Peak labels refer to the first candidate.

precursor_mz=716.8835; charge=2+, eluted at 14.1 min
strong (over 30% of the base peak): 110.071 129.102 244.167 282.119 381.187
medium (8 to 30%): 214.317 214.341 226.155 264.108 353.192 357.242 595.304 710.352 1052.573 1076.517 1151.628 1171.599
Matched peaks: 244.167 is y2, 1052.573 is y9, 1151.628 is y10, 282.119 is b3, 381.187 is b4, 1076.517 is b10, 595.304 is b11 2+, 129.102 is y1-H2O, 226.155 is y2-H2O, 264.108 is b3-H2O, 1171.599 is b11-H2O, 353.192 is a4, 110.071 is H immonium
Putative peptide: SGHVVSEDHKLPK (confidence 90%)
Chemical formula: C62H101N19O20; Calculated monoisotopic mass: 1431.7470 Da; Error: +3.8 ppm; Backbone bonds with an ion: 4 of 12; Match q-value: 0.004; Protein's organism: Dreissena polymorpha; Measured neutral mass: 1431.752 Da

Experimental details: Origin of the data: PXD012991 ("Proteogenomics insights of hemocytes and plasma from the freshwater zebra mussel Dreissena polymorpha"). Material from Dreissena polymorpha was analysed. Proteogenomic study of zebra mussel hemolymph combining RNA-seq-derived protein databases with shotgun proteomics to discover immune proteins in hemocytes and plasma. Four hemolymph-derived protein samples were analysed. The protease here was trypsin. Which instrument? Q Exactive.